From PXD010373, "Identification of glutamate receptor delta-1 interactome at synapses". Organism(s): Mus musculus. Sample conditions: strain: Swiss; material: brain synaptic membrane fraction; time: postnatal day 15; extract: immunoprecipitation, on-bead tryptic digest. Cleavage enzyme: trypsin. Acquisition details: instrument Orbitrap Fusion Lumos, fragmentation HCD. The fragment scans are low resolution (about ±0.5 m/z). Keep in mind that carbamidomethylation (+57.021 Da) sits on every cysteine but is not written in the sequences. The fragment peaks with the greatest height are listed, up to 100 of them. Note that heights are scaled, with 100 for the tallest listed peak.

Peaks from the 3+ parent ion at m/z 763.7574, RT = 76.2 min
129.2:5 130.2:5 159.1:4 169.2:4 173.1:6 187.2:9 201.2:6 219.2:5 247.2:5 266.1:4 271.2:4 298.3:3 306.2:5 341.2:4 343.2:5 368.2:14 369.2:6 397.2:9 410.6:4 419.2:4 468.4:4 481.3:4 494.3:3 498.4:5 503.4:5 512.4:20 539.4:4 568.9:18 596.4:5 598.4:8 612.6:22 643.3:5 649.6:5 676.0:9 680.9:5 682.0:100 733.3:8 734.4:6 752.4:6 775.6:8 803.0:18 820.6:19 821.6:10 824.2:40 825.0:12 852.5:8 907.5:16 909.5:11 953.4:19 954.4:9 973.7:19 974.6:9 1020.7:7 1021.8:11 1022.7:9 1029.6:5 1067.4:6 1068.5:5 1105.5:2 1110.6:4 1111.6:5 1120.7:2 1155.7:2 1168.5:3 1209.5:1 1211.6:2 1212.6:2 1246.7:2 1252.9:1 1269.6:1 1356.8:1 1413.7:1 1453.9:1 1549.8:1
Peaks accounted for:
468.4 y4
539.4 y5 +A
820.6 y8 +PAL
907.5 y9 +S
1020.7 y10 +L
1549.8 y15
824.2 y16^2+ +P
973.7 y19^2+ +PAM
649.6 y19^3+
1021.8 y20^2+ +P
682.0 y20^3+
247.2 b2 +VF
512.4 b5 +PPA
643.3 b6 +M
676.0 y20-18^3+
494.3 b5-18
219.2 a2
821.6 y8 iso1
Hits:
  VFPPAMPPPPTHLSPALAPVPR [90%]
PTMs: none; Formula: C109H169N27O25S; Calculated mass: 2288.2504 Da; Precursor error: +0.0 ppm; Matched intensity: 45%; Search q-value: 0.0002; From protein: E3 ubiquitin-protein ligase TRIM9 (Trim9, Q8C7M3); Location: 101-122; Organism: Mus musculus